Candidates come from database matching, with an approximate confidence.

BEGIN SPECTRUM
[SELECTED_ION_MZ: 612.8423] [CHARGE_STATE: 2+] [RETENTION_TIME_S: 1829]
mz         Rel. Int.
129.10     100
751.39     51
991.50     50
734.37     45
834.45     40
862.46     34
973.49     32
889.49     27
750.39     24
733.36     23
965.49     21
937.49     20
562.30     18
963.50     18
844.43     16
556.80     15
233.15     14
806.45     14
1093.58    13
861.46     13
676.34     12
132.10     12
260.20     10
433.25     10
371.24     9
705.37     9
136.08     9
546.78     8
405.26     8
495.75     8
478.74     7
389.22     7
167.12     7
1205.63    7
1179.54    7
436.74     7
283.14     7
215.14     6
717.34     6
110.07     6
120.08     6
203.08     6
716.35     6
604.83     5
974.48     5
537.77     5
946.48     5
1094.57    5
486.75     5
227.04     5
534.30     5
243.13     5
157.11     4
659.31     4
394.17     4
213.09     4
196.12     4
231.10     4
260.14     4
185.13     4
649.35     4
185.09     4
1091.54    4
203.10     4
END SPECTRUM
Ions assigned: 834.45 b6; 965.49 b7; 937.49 a7; 806.45 a6; 1093.58 b8; 132.10 y1; 260.20 y2; 136.08 imm(Y)
Proposed sequence: KRKEYEMKL (prob. 90%)
Modifications: none
Molecular formula: C54H93N15O15S
Calculated mass: 1223.6696 Da
Precursor mass error: +0.3 ppm
Explained intensity: 16%
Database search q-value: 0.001
From protein: Alpha-2-macroglobulin (A2M, P01023)
Organism: Homo sapiens
Measured neutral mass: 1223.670 Da
Residues whose order the peaks leave open: K1-E6
Probable second peptide in the scan: RYLENGKETL/2 at m/z 611.83, with 233.15 y2; 433.25 b3; 562.30 b4; 676.34 b5; 733.36 b6; 861.46 b7; 1091.54 b9

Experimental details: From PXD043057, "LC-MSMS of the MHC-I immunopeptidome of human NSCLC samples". The biological source of the sample is Homo sapiens. No protease was added before measurement. Note that the instrument was orbitrap.